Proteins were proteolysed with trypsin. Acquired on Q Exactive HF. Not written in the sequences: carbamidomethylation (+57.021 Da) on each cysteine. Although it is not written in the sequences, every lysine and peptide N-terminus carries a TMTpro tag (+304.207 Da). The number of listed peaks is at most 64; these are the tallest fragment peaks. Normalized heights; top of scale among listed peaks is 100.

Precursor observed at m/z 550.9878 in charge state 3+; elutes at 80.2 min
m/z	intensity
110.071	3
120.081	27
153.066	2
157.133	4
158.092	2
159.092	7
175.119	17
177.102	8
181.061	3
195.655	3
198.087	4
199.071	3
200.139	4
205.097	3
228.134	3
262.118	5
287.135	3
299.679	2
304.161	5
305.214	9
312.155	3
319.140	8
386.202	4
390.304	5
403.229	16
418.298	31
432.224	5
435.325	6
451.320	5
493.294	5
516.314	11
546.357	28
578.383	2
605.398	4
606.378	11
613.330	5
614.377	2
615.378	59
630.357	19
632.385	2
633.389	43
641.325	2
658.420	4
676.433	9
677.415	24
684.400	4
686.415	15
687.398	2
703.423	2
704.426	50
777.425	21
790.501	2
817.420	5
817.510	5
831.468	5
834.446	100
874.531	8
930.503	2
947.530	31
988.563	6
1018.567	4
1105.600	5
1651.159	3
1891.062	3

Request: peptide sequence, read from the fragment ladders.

The neutral mass is 1649.942 Da for the 3+ precursor at m/z 550.9878.

y ions in order from the C-terminus, measured from water plus a proton (19.018):
y1 175.119: +156.101 = R
y2 304.161: +129.042 = E
y3 403.229: +99.068 = V
y4 516.314: +113.085 = L/I
y5 630.357: +114.043 = N
y6 777.425: +147.068 = F
y7 834.446: +57.021 = G
y8 947.530: +113.084 = L/I
y9 1018.567: +71.037 = A
y10 1105.600: +87.033 = S
Spacing between the final y ion and MH+: 545.35 = a gap consistent with L/I + Q, after taking off the terminal +304.21

We read the b series from the N-terminus, starting from a proton (1.007):
b1 418.298: +417.291 = L/I with the terminal +304.21
b2 546.357: +128.059 = Q
b3 633.389: +87.032 = S
b4 704.426: +71.037 = A
b5 817.510: +113.084 = L/I
b6 874.531: +57.021 = G

Match = LQSAIGFNIVER, mass (calc.) = 1649.943 Da. Note that the steps do not separate L from I.

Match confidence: 99%
Peak labels: Imm-F 120.081, y1-NH3 158.092, y1 175.119, int. GF-CO 177.102, int. NI-CO 200.139, int. GF 205.097, int. NI 228.134, int. FN 262.118, y2-NH3 287.135, y2 304.161, intact tag 305.214, int. GFN 319.140, y3-NH3 386.202, a1 390.304, y3 403.229, b1 418.298, int. IGFN 432.224, y4 516.314, b2 546.357, a3 605.398, y5-NH3 613.330, b3-H2O 615.378, y5 630.357, b3 633.389, a4 676.433, b4-H2O 686.415, b4-NH3 687.398, b4 704.426, y6 777.425, y7-NH3 817.420, b5 817.510, y7 834.446, b6 874.531, y8-NH3 930.503, y8 947.530, y9 1018.567, y10 1105.600